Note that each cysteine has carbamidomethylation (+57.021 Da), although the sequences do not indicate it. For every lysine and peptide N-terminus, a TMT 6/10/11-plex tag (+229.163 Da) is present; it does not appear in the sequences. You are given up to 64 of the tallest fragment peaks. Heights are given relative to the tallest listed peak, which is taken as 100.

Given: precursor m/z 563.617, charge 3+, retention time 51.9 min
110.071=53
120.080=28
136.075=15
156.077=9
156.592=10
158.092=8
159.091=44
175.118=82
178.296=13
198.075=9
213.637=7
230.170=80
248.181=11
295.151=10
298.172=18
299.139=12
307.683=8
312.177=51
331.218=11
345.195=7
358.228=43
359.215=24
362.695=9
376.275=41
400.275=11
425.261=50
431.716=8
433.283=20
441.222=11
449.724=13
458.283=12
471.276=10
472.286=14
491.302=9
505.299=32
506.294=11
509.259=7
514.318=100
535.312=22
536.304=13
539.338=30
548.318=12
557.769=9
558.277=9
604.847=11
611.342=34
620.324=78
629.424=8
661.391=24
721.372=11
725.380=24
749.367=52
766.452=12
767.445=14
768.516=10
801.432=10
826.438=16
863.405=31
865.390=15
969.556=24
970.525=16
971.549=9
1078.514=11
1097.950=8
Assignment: QFDENTNWLHR
Confidence in the match: secure, 99%
Modified residues: only the fixed ones
Molecular formula: C72[13C]4H110N21[15N]O22
Intensity explained: 53%
Bonds covered: 10 of 10
Measured neutral mass: 1687.829 Da
Residues whose order the peaks leave open: none
Matched peaks: 175.118 (y1); 312.177 (y2); 156.592 (y2++); 425.261 (y3); 611.342 (y4); 725.380 (y5); 826.438 (y6); 358.228 (b1); 505.299 (b2); 620.324 (b3); 749.367 (b4); 863.405 (b5); 1078.514 (b7); 158.092 (y1-NH3); 295.151 (y2-NH3); 721.372 (a4); 110.071 (H immonium); 120.080 (F immonium); 159.091 (W immonium); 230.170 (cleaved tag)

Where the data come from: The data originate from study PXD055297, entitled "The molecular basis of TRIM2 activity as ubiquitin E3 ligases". Species in the dataset: Homo sapiens and Mus musculus. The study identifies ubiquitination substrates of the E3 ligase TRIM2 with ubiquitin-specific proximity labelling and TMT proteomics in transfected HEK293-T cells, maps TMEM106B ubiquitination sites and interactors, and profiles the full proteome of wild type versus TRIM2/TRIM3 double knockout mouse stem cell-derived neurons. Recorded for this sample: method: TMT isobaric labelling, high pH reversed-phase fractionation, nanoLC-MS/MS DDA; fraction: fraction 10. The sample was digested using trypsin. Fragmentation by HCD.